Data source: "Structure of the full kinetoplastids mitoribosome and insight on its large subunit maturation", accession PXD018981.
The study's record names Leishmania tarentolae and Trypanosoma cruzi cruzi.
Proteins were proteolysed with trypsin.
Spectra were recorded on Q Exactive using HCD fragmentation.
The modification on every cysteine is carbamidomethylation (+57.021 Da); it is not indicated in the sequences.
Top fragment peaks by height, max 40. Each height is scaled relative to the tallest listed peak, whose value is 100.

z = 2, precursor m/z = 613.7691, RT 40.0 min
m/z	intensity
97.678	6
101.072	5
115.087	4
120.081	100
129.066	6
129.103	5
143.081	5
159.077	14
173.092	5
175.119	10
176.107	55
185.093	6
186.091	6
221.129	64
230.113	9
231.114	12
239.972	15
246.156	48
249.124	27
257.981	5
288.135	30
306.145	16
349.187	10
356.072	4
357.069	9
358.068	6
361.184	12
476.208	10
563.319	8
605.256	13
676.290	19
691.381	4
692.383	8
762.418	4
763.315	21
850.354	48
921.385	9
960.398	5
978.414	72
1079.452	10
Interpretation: FTGASSAEDDAR
ID confidence: high
Close rivals: -
Mods: none
Elemental formula: C49H75N15O22
Theoretical neutral mass: 1225.5211 Da
Mass error: +2.1 ppm
Explained intensity: 77%
Bond coverage: 11 of 11
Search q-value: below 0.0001
Observed mass: 1225.524 Da
Fragment matches: [(101.072, "internal GA-28"), (120.081, "imm(F)"), (129.066, "internal GA"), (159.077, "internal TG"), (175.119, "y1"), (221.129, "a2"), (230.113, "internal TGA"), (231.114, "b2-18"), (246.156, "y2"), (249.124, "b2"), (288.135, "b3-18"), (306.145, "b3"), (361.184, "y3"), (476.208, "y4"), (605.256, "y5"), (676.290, "y6"), (763.315, "y7"), (850.354, "y8"), (921.385, "y9"), (960.398, "y10-18"), (978.414, "y10"), (1079.452, "y11")]